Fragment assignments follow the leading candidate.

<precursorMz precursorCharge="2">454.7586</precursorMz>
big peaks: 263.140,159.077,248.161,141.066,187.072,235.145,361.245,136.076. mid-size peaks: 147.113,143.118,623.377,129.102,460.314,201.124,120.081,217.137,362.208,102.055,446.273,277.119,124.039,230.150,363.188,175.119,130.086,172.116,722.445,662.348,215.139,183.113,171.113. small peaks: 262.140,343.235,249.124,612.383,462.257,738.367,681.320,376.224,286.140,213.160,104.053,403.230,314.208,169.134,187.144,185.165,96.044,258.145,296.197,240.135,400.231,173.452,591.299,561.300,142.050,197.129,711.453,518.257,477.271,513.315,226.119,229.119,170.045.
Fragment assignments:
- y1, 147.113
- y2, 248.161
- y3, 361.245
- y4, 460.314
- y5, 623.377
- y6, 722.445
- b2, 187.072
- b3, 286.140
- y1-H2O, 129.102
- y1-NH3, 130.086
- y2-H2O, 230.150
- y3-H2O, 343.235
- a2, 159.077
- a3, 258.145
- int. VL-CO, 185.165
- int. LT-CO, 187.144
- int. LT-H2O, 197.129
- int. EV-CO, 201.124
- int. VL, 213.160
- int. LT, 215.139
- int. EV, 229.119
- int. VY-CO, 235.145
- int. VY, 263.140
- int. VLT-H2O, 296.197
- int. VLT, 314.208
- int. VYV, 362.208
- int. YVL, 376.224
- int. YVLT, 477.271
- imm(E), 102.055
- imm(Y), 136.076
Top candidate: GEVYVLTK
Certainty: 0.99
Elemental formula: C42H69N9O13; Calculated monoisotopic mass: 907.5015 Da; Precursor mass error: +1.3 ppm; Explained intensity: 66%; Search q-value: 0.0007; Precursor neutral mass: 907.503 Da; Order taken from the database: G1-E2

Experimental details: Organism of origin: Fusobacterium nucleatum subsp. nucleatum ATCC 23726. Sample conditions: strain: ATCC 23726; material: cells; genome: NZ_CP028109.1. The protease used was trypsin. Precursors were fragmented using HCD; instrument: Orbitrap Fusion.